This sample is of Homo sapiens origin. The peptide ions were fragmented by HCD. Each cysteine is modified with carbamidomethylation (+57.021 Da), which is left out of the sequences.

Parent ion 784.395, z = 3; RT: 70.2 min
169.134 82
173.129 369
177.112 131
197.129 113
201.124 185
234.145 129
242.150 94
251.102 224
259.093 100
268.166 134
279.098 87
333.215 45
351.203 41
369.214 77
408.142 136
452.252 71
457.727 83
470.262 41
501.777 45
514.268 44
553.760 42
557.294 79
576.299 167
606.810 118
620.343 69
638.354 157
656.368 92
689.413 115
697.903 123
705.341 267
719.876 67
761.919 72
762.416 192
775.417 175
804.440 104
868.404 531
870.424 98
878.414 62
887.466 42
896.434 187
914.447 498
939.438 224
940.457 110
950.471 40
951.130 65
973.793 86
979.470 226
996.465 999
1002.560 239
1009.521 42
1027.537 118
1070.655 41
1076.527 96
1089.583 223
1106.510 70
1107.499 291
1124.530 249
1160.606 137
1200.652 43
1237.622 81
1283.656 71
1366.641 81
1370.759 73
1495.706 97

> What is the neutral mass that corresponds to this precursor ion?
Taking the proton mass 1.00728 off the m/z and then multiplying by 3 gives 2350.163 Da.

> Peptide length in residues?
Its length is 22 residues.

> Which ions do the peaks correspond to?
234.145 -> y2 | 333.215 -> y3 | 576.299 -> y5 | 705.341 -> y6 | 868.404 -> y7 | 939.438 -> y8 | 996.465 -> y9 | 1124.530 -> y10 | 1237.622 -> y11 | 1366.641 -> y12 | 1495.706 -> y13 | 201.124 -> b2 | 1106.510 -> y10-18 | 1107.499 -> y10-17 | 553.760 -> y10-18^2+ | 173.129 -> a2 | 169.134 -> VP-28 internal | 197.129 -> VP internal | 242.150 -> LQ internal | 259.093 -> EE internal | 268.166 -> PVA internal | 369.214 -> PVAT internal | 470.262 -> PVATT internal | 557.294 -> PVATTS internal

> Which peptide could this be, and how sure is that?
TVPVATTSVEELQGAYENEVSK
Certainty: 0.98